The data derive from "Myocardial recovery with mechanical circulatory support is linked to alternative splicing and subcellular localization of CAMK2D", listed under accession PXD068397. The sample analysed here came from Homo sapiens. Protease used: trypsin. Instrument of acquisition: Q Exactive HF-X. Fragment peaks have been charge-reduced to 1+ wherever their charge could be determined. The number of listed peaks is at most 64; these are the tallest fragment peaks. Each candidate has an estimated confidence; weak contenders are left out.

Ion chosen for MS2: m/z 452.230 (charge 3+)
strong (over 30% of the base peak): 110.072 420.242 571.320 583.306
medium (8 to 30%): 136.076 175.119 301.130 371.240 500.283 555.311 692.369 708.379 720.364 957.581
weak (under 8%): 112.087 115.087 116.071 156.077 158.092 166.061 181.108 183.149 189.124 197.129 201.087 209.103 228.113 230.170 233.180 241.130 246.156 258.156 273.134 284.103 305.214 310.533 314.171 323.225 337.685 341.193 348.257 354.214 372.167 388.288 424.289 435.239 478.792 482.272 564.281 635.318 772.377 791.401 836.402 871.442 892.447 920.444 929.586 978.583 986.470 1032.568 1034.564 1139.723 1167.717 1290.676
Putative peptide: (tmtpro)-DYHAELM(ox)R [99%]
Modified residues: a TMTpro tag on the N-terminus and oxidation on M7 | Molecular formula: C52[13C]7H92N14[15N]2O18S | Calculated monoisotopic mass: 1353.6672 Da | Backbone bonds with an ion: 6 of 7 | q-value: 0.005 | Protein: Dystonin (DST, Q03001) | Species: Homo sapiens | Precursor neutral mass: 1353.668 Da | Order not shown by the fragments: L6-M7
Peaks accounted for: 110.072: H immonium, 112.087: R-NH3 immonium, 136.076: Y immonium, 158.092: y1-NH3, 175.119: y1, 181.108: internal HA-CO, 201.087: internal AE, 209.103: internal HA, 258.156: y2-CH4SO, 273.134: internal YH-CO, 301.130: internal YH, 305.214: cleaved tag, 314.171: internal AEL, 371.240: y3-CH4SO, 372.167: internal YHA, 420.242: b1, 435.239: y3, 500.283: y4-CH4SO, 555.311: a2, 564.281: y4, 571.320: y5-CH4SO, 583.306: b2, 635.318: y5, 692.369: a3, 708.379: y6-CH4SO, 720.364: b3, 772.377: y6, 791.401: b4, 871.442: y7-CH4SO, 892.447: a5, 920.444: b5